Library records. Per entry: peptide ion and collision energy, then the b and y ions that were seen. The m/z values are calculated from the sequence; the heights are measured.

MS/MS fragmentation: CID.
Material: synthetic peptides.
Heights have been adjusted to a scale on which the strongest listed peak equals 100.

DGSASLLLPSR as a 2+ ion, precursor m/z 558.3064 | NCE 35
260.088[2] (b3),
262.151[1] (y2),
331.125[3] (b4),
359.204[100] (y3),
418.157[5] (b5),
472.288[76] (y4),
531.241[23] (b6),
585.372[48] (y5),
644.325[47] (b7),
698.456[13] (y6),
757.409[65] (b8),
785.488[17] (y7),
854.462[1] (b9),
856.525[5] (y8)

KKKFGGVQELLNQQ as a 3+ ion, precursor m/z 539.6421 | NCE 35
257.197[2] (b2),
275.135[1] (y2),
373.240[2] (b7++),
389.178[2] (y3),
501.790[3] (b9++),
502.262[5] (y4),
558.332[10] (b10++),
614.874[31] (b11++),
615.346[23] (y5),
671.896[28] (b12++),
680.865[10] (y12++),
735.925[100] (b13++),
744.389[6] (y6),
745.472[8] (b7)

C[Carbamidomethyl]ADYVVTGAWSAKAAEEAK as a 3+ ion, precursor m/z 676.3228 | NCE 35
232.075[8] (b2),
347.193[21] (y3),
373.706[3] (y7++),
409.224[2] (y8++),
452.740[3] (y9++),
476.235[3] (y4),
510.165[10] (b4),
545.780[10] (y10++),
547.272[3] (y5),
581.299[9] (y11++),
609.234[14] (b5),
609.809[26] (y12++),
618.309[14] (y6),
660.333[36] (y13++),
705.330[5] (b13++),
708.302[6] (b6),
709.867[100] (y14++),
740.848[2] (b14++),
746.404[10] (y7),
759.402[46] (y15++),
776.367[3] (b15++),
809.350[7] (b7),
817.441[9] (y8),
840.933[26] (y16++),
866.371[4] (b8),
898.447[61] (y17++),
904.473[14] (y9),
905.409[7] (b17++),
933.965[9] (y18++),
937.408[5] (b9),
940.928[6] (b18++),
1090.553[5] (y10),
1123.488[1] (b10),
1218.611[2] (y12),
1319.659[1] (y13)

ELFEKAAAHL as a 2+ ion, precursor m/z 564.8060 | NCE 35
243.134[8] (b2),
269.161[8] (y2),
340.198[6] (y3),
359.692[2] (b6++),
370.208[2] (y7++),
390.202[49] (b3),
411.235[6] (y4),
430.729[3] (b8++),
443.743[34] (y8++),
482.272[18] (y5),
499.259[100] (b9++),
500.285[35] (y9++),
519.245[9] (b4),
610.367[15] (y6),
647.340[3] (b5),
718.377[3] (b6),
739.410[19] (y7),
789.414[3] (b7),
860.451[8] (b8),
886.478[14] (y8),
997.510[6] (b9)

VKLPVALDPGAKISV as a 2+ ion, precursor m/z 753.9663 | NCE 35
228.171[3] (b2),
341.255[12] (b3),
438.307[1] (b4),
446.297[2] (y4),
450.263[2] (y9++),
467.292[9] (b9++),
495.803[7] (b10++),
537.376[6] (b5),
574.356[3] (y6),
583.843[2] (y12++),
595.369[6] (b12++),
608.413[8] (b6),
640.385[13] (y13++),
651.911[41] (b13++),
671.409[100] (y7),
695.427[37] (b14++),
704.432[17] (y14++),
721.497[15] (b7),
786.436[9] (y8),
836.524[92] (b8),
899.520[6] (y9),
970.557[8] (y10),
990.598[1] (b10),
1061.635[7] (b11),
1069.625[3] (y11),
1166.678[52] (y12),
1189.730[4] (b12),
1279.762[13] (y13)

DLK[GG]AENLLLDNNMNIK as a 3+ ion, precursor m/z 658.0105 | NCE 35
229.118[8] (b2),
253.144[1] (y4++),
260.197[8] (y2),
367.187[1] (y6++),
374.240[17] (y3),
393.193[1] (b6++),
424.700[8] (y7++),
449.735[10] (b7++),
471.256[25] (b3),
481.242[40] (y8++),
505.280[20] (y4),
506.277[39] (b8++),
537.784[18] (y9++),
542.293[11] (b4),
562.819[43] (b9++),
594.326[12] (y10++),
619.323[18] (y5),
620.333[24] (b10++),
651.348[4] (y11++),
671.336[9] (b5),
677.354[4] (b11++),
715.869[6] (y12++),
733.366[20] (y6),
734.376[19] (b12++),
751.388[10] (y13++),
785.379[11] (b6),
799.896[25] (b13++),
848.393[100] (y7),
856.917[21] (b14++),
872.457[65] (y14++),
898.463[32] (b7),
913.459[66] (b15++),
928.999[2] (y15++),
961.477[68] (y8),
1011.547[32] (b8),
1074.561[6] (y9),
1124.631[5] (b9),
1239.658[3] (b10)

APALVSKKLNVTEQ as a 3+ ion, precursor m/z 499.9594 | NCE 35
147.076[3] (y1),
169.097[3] (b2),
240.134[2] (b3),
353.218[3] (b4),
377.167[2] (y3),
452.287[7] (b5),
454.800[2] (b9++),
476.235[45] (y4),
480.280[2] (y8++),
511.821[2] (b10++),
523.796[2] (y9++),
561.356[9] (b11++),
573.330[7] (y10++),
611.880[16] (b12++),
629.872[7] (y11++),
665.390[35] (y12++),
667.414[9] (b7),
676.401[100] (b13++),
713.917[8] (y13++)

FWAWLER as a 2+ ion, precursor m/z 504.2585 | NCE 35
175.119[7] (y1),
304.162[4] (y2),
334.155[47] (b2),
405.192[11] (b3),
417.246[10] (y3),
430.724[3] (y6++),
591.271[3] (b4),
603.325[22] (y4),
674.362[100] (y5),
704.355[3] (b5),
833.398[2] (b6),
860.441[4] (y6)